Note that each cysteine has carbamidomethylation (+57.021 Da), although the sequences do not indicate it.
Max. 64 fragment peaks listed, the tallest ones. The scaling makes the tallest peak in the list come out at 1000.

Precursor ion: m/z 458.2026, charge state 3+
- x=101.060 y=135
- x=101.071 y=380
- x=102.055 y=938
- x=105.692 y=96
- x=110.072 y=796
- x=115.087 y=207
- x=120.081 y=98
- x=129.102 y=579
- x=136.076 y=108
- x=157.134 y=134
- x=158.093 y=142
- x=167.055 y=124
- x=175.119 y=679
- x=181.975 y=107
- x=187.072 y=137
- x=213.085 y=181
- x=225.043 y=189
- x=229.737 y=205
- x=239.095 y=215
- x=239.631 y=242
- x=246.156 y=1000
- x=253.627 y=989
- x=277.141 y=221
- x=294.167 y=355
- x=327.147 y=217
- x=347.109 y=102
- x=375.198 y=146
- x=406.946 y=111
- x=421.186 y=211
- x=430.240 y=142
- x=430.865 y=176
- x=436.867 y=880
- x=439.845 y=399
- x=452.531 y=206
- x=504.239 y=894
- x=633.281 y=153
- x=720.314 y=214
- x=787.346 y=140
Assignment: HRPDM(ox)SEEEAR - 0.99
PTMs: oxidation on M5
Monoisotopic mass: 1371.5837 Da
Precursor error: +1.6 ppm
Share of listed intensity explained: 65%
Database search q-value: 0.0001
Neutral mass: 1371.586 Da
Stretches of unproven order: H1-R2, P3-D4
Peak annotations: 175.119 is y1, 246.156 is y2, 375.198 is y3, 504.239 is y4, 633.281 is y5, 720.314 is y6, 294.167 is b2, 253.627 is b4 2+, 327.147 is b5 2+, 158.093 is y1-NH3, 277.141 is b2-NH3, 436.867 is prec-CH4SO 3+, 452.531 is prec-NH3 3+, 213.085 is internal PD, 102.055 is imm(E), 110.072 is imm(H)

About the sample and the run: Taxonomy: Toxoplasma gondii GT1. Toxoplasma gondii tachyzoites with the rhoptry kinase RON13 knocked down were compared with parental parasites. RON4 was immunoprecipitated and analysed by mass spectrometry to study the RON complex. The study aims to show how RON13 affects phosphorylation and invasion. Protein cleavage by trypsin. Measurements were performed with Q Exactive Plus as the instrument.